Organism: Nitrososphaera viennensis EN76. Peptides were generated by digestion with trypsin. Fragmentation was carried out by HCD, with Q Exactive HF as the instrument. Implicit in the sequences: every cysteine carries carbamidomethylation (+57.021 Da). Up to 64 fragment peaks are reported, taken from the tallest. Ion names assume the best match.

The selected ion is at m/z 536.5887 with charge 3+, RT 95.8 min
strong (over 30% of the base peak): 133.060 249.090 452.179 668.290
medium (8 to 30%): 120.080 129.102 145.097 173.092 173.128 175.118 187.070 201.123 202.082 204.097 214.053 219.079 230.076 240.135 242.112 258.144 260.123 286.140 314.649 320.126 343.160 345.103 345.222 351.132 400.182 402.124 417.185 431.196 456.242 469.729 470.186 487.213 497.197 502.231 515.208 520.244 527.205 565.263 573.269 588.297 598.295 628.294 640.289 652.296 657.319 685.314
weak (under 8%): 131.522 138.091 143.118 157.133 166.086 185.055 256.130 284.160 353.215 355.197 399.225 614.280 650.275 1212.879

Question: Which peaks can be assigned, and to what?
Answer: y1 133.060, y2 204.097, y3 351.132, y4 452.179, y5 565.263, y6 652.296, b2 230.076, b3 345.103, b4 402.124, b5 515.208, b6 628.294, b7 685.314, y2-NH3 187.070, y6-CH4SO 588.297, b5-H2O 497.197, b7-NH3 668.290, a2 202.082, a5 487.213, a7 657.319, TA-CO internal 145.097, TA internal 173.092, VT-CO internal 173.128, VT internal 201.123, M(ox)A internal 219.079, GVT-H2O internal 240.135, TAS-H2O internal 242.112, TM(ox) internal 249.090, GVT internal 258.144, TAS internal 260.123, DGL internal 286.140, TM(ox)A internal 320.126, DGLL internal 399.225

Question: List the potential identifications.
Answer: NDDGLLGVTASITM(ox)AN
Probability: 99%

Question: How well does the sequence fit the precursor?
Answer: Calc. m/z 536.5909, error -4.1 ppm.

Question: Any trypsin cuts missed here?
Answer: None.